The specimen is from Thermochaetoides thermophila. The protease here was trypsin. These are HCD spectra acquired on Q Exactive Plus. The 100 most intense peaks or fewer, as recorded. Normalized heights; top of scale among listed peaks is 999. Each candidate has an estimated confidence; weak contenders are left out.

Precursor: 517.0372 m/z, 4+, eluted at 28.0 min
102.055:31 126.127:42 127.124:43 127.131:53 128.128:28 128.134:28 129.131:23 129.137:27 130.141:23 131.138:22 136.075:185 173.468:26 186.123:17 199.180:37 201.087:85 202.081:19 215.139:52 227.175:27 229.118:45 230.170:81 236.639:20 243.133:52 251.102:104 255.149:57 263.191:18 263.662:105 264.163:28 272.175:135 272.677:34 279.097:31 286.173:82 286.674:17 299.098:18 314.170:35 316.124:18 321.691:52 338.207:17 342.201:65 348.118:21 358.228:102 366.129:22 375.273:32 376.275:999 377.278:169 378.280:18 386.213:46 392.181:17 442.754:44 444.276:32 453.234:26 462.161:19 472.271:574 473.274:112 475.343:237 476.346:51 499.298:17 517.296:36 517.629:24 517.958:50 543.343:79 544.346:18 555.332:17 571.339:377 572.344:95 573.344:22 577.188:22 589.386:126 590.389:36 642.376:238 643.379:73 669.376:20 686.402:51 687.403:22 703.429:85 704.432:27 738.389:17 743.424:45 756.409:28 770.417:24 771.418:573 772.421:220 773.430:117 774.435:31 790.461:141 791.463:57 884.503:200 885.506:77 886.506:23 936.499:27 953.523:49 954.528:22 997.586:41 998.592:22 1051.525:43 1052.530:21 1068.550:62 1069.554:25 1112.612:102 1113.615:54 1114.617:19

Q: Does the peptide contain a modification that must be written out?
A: Modified: yes (a TMT 6/10/11-plex tag on the N-terminus and a TMT 6/10/11-plex tag on K14).

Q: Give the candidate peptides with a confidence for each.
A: [+229.1629]-QNVAELLDYSNNVK[+229.1629]
Reliability: 99%

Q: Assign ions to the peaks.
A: [(102.055, "Imm-E"), (126.127, "reporter"), (127.124, "reporter"), (127.131, "reporter"), (128.128, "reporter"), (128.134, "reporter"), (129.131, "reporter"), (129.137, "reporter"), (130.141, "reporter"), (131.138, "reporter"), (136.075, "Imm-Y"), (199.180, "int(LL-28)"), (201.087, "int(AE)"), (202.081, "int(SN)"), (215.139, "int(EL-28)"), (227.175, "int(LL)"), (229.118, "int(LD)"), (230.170, "whole tag"), (243.133, "int(EL)"), (251.102, "int(YS)"), (279.097, "int(DY)"), (314.170, "int(AEL)"), (316.124, "int(SNN)"), (342.201, "int(LLD)"), (348.118, "int(DYS-18)"), (358.228, "b1"), (366.129, "int(DYS)"), (376.275, "y1"), (377.278, "y1 M+1"), (378.280, "y1 M+2"), (392.181, "int(LDY)"), (444.276, "a2"), (472.271, "b2"), (473.274, "b2 M+1"), (475.343, "y2"), (476.346, "y2 M+1"), (543.343, "a3"), (544.346, "a3 M+1"), (571.339, "b3"), (572.344, "b3 M+1"), (573.344, "b3 M+2"), (589.386, "y3"), (590.389, "y3 M+1"), (642.376, "b4"), (643.379, "b4 M+1"), (686.402, "y4-17"), (687.403, "y4-17 M+1"), (703.429, "y4"), (704.432, "y4 M+1"), (743.424, "a5"), (771.418, "b5"), (772.421, "b5 M+1"), (773.430, "b5 M+2"), (774.435, "b5 M+3"), (790.461, "y5"), (791.463, "y5 M+1"), (884.503, "b6"), (885.506, "b6 M+1"), (886.506, "b6 M+2"), (936.499, "y6-17"), (953.523, "y6"), (954.528, "y6 M+1"), (997.586, "b7"), (998.592, "b7 M+1"), (1051.525, "y7-17"), (1052.530, "y7-17 M+1"), (1068.550, "y7"), (1069.554, "y7 M+1"), (1112.612, "b8"), (1113.615, "b8 M+1"), (1114.617, "b8 M+2")]

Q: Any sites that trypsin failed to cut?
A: No, none.

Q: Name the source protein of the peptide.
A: Ribosomal protein (CTHT_0023560, G0S4Z9, Chaetomium thermophilum), residues 11 to 24.

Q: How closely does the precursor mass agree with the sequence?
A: -2.9 ppm, based on a calculated m/z of 517.0387.

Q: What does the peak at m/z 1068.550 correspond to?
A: For m/z 1068.550, the assignment is y7: the last 7 residues (DYSNNVK), charge 1+.